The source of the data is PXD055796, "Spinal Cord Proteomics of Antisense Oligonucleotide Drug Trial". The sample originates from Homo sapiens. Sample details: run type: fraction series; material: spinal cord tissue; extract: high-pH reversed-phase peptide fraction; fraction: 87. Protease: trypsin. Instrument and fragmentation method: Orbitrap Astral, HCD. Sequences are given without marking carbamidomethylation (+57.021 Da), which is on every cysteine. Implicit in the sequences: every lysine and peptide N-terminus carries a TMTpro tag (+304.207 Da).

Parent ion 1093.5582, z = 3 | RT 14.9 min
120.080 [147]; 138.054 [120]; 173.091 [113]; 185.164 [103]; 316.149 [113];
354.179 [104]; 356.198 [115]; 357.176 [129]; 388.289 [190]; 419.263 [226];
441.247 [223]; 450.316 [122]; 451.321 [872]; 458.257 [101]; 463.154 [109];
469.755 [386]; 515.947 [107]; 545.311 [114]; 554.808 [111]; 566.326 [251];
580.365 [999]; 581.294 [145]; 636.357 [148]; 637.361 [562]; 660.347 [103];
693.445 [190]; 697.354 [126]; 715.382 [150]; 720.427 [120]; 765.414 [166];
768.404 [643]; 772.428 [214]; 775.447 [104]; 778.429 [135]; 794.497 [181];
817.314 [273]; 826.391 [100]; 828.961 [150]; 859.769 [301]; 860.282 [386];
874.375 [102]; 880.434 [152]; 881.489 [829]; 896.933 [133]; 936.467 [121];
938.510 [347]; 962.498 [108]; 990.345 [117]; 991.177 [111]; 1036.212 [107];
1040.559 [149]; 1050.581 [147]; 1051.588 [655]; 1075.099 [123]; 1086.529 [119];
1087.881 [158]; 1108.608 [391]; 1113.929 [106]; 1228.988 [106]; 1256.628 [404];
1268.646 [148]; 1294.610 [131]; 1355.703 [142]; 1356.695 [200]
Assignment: NFAMIGLGCGEGGEIIVTDMDTIEK
Match probability: 99%
PTMs: only the fixed ones
Elemental formula: C129[13C]14H234N30[15N]4O46S3
Error: -0.1 ppm
Bonds covered: 16 of 24
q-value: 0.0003
Protein match: Ubiquitin-like modifier-activating enzyme 1 (UBA1, P22314)
Protein positions: 486-510
Precursor neutral mass: 3277.653 Da
Residues whose order the peaks leave open: G10-I16, T18-D19, M20-D21
Ions assigned: imm. F at 120.080; internal-VTD at 316.149; internal-GGEI at 357.176; b1 at 419.263; y1 at 451.321; b2 at 566.326; y2 at 580.365; b3 at 637.361; y3 at 693.445; b4 at 768.404; y4 at 794.497; b5 at 881.489; b6 at 938.510; y6 at 1040.559; b7 at 1051.588; precursor-NH3³⁺ at 1087.881; b8 at 1108.608; y8 at 1256.628; b9 at 1268.646; y9 at 1355.703; y9 isotope at 1356.695